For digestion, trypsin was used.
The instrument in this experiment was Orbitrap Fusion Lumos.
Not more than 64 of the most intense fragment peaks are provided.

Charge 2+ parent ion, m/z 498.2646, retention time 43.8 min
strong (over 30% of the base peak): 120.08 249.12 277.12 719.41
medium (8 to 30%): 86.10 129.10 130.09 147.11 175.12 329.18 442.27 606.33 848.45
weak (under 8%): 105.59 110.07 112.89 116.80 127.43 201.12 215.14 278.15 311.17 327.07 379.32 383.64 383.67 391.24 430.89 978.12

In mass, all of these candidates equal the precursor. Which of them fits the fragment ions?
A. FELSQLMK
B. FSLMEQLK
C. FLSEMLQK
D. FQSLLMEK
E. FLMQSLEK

Option A. b and y ions matched to peaks: 7 for A, 2 for B, 2 for C, 2 for D and 2 for E.

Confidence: almost certain, 99%
Fragment ions: 120.08 imm. F, 249.12 a(2), 719.41 y(6), 277.12 b(2), 848.45 y(7), 606.33 y(5), 86.10 imm. L/I, 129.10 y(1)-H2O, 130.09 y(1)-NH3, 147.11 y(1), 329.18 int. LSQ, 442.27 int. LSQL, 391.24 y(3), 278.15 y(2), 201.12 int. LS, 311.17 int. LSQ-H2O